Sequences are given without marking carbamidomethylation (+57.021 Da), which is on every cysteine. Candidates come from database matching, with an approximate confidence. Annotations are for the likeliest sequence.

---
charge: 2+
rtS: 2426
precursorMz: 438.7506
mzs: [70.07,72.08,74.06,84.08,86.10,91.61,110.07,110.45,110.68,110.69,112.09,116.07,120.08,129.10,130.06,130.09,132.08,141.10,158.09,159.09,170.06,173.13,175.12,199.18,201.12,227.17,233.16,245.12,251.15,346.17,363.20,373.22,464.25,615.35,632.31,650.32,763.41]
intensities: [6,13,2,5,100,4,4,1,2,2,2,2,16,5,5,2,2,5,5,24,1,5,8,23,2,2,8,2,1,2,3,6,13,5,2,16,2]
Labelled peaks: 175.12 (y(1)) | 363.20 (y(3)) | 464.25 (y(4)) | 650.32 (y(5)) | 763.41 (y(6)) | 227.17 (b(2)) | 615.35 (b(5)) | 158.09 (y(1)-NH3) | 245.12 (y(2)-NH3) | 346.17 (y(3)-NH3) | 632.31 (y(5)-H2O) | 199.18 (a(2)) | 74.06 (imm(T)) | 86.10 (imm(L/I)) | 112.09 (imm(R-NH3)) | 159.09 (imm(W))
Call: LLWTTSR [very strong]
Elemental formula: C40H65N11O11
Share of listed intensity explained: 68%
Bond coverage: 6 of 6
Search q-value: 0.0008
Measured neutral mass: 875.487 Da
Order not shown by the fragments: none

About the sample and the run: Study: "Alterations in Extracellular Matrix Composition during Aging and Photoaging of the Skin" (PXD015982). The biological source of the sample is Homo sapiens. Digestion of the proteins employed trypsin. Data were collected on LTQ Orbitrap Velos.